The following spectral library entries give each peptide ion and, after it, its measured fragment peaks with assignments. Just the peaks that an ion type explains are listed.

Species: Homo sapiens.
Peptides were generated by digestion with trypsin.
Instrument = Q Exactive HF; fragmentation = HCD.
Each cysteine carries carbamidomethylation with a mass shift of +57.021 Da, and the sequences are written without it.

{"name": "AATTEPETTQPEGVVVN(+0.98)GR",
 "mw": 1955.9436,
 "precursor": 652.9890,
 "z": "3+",
 "masses": [101.071,115.087,143.082,175.119,232.140,284.124,327.167,347.168,446.232,456.211,464.247,545.309,557.257,701.396,830.433,927.489],
 "heights": [182,113,128,323,459,356,126,109,310,143,334,414,199,498,161,999],
 "label": ["immonium Q","a2","b2","y1","y2","internal PEG","b4-18","y3","y4","b5-18","y9^2","y5","internal PETTQ","y7","y8","y9"]}
Conf.: high